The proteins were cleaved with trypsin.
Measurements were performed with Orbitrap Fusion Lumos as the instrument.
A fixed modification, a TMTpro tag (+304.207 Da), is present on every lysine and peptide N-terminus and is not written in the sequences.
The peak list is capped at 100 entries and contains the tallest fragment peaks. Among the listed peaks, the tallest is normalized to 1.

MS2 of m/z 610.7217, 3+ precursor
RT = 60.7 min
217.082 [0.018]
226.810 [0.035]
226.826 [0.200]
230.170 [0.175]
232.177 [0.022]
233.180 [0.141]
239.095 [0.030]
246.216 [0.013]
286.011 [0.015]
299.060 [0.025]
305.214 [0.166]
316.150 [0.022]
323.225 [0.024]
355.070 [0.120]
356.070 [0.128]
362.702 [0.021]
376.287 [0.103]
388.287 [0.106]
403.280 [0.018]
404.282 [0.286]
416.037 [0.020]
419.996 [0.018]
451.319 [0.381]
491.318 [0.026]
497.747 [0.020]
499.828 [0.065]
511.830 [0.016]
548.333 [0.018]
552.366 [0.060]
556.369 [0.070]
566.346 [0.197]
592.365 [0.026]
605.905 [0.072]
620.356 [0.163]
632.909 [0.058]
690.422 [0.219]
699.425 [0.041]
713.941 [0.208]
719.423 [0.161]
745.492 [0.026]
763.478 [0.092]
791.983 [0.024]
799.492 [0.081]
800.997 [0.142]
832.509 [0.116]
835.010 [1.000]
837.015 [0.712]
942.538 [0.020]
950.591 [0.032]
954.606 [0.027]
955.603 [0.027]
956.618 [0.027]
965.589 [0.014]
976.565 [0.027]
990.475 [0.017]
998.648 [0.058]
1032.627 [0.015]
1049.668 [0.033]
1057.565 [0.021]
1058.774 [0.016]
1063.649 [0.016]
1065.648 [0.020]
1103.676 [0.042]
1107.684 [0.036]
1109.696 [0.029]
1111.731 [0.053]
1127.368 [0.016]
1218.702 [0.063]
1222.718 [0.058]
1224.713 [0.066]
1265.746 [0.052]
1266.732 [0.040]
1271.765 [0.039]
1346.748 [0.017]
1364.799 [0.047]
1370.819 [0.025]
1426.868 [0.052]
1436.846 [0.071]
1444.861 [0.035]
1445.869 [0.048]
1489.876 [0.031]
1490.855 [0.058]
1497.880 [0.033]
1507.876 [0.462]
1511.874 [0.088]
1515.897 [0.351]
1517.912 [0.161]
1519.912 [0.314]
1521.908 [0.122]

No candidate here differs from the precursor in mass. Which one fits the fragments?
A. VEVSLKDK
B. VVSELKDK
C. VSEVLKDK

Selected: C, VSEVLKDK.

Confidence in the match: very strong
Fragment matches:
305.214	cleaved tag
316.150	int SEV
376.287	a1
404.282	b1
451.319	y1
491.318	b2
499.828	y3^2+
548.333	y2-H2O
556.369	y4^2+
566.346	y2
592.365	a3
605.905	y5^2+
620.356	b3
632.909	b6^2+
690.422	b7^2+
713.941	y7^2+
719.423	b4
832.509	b5
998.648	y3
1111.731	y4
1426.868	y7